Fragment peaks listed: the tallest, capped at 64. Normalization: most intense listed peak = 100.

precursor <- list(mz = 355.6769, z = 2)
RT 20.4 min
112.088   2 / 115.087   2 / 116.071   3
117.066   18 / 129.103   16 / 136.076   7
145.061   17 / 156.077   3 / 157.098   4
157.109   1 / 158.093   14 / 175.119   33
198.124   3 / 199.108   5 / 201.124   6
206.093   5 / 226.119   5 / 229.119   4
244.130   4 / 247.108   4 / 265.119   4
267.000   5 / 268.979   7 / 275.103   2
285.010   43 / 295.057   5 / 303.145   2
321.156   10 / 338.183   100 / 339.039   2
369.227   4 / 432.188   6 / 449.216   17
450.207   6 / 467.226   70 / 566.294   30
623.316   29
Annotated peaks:
175.119,y1 +R
338.183,y2 +Y
467.226,y3 +E
566.294,y4 +V
623.316,y5 +G
145.061,b2 +SG
244.130,b3 +V
157.109,y1-H2O
158.093,y1-NH3
321.156,y2-NH3
449.216,y3-H2O
226.119,b3-H2O
117.066,a2
129.103,int(GV-CO)
157.098,int(GV)
201.124,int(VE-CO)
229.119,int(VE)
112.088,Imm-R-NH3
136.076,Imm-Y
Match: SGVEYR (0.99)
Calculated monoisotopic mass: 709.3395 Da | Error: -0.4 ppm | Matched intensity: 78% | Backbone bonds with an ion: 5 of 5 | Protein's organism: Homo sapiens | Observed mass: 709.339 Da

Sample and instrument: This one is from Homo sapiens. Proteins were subjected to digestion with trypsin. The method of fragmentation was HCD.